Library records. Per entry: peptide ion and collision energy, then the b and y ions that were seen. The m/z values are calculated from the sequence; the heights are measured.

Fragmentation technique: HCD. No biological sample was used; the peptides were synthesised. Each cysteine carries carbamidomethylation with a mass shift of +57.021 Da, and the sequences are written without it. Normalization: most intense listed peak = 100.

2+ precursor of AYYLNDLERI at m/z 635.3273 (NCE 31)
132.102	2	y1
235.108	39	b2
288.203	8	y2
398.171	23	b3
417.246	12	y3
530.330	23	y4
645.357	19	y5
759.400	100	y6
872.484	79	y7
1035.547	85	y8
1198.610	3	y9

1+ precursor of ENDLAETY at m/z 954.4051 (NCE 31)
182.081	14	y1
244.093	10	b2
283.129	18	y2
359.120	100	b3
472.204	18	b4
543.241	12	b5
672.284	5	b6

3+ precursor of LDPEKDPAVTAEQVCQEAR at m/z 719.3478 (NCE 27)
175.119	10	y1
229.118	23	b2
246.156	14	y2
332.148	6	y5^2+
375.199	10	y3
381.682	5	y6^2+
398.198	2	b7^2+
433.716	3	b8^2+
445.711	5	y7^2+
483.251	3	b9^2+
503.257	21	y4
510.232	4	y8^2+
533.774	8	b10^2+
545.751	2	y9^2+
569.293	5	b11^2+
583.309	2	b5
596.275	5	y10^2+
633.814	8	b12^2+
645.809	1	y11^2+
663.288	100	y5
697.844	8	b13^2+
698.336	13	b6
729.854	2	y13^2+
747.378	5	b14^2+
762.356	59	y6
851.415	2	y15^2+
866.425	19	b8
890.415	46	y7
891.422	18	b16^2+
964.463	24	y17^2+
965.494	32	b9
1019.457	39	y8
1021.976	2	y18^2+
1066.542	9	b10
1090.495	17	y9
1137.579	7	b11
1191.542	18	y10
1266.621	6	b12
1290.611	2	y11
1394.680	2	b13
1458.701	3	y13

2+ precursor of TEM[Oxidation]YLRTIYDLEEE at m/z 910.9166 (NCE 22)
148.060	27	y1
231.098	12	b2
277.103	80	y2
378.133	10	b3
406.146	49	y3
512.760	5	b8^2+
519.230	27	y4
541.196	7	b4
594.292	4	b9^2+
634.257	29	y5
651.805	89	b10^2+
654.280	10	b5
708.347	56	b11^2+
722.354	6	y11^2+
772.869	90	b12^2+
795.871	6	y12^2+
797.320	40	y6
810.381	20	b6
837.390	77	b13^2+
911.429	100	b7
1011.452	5	y8
1024.513	83	b8
1167.553	15	y9
1187.577	74	b9
1280.637	5	y10
1302.604	54	b10
1415.688	71	b11
1443.700	6	y11
1544.730	65	b12
1590.736	4	y12
1673.773	4	b13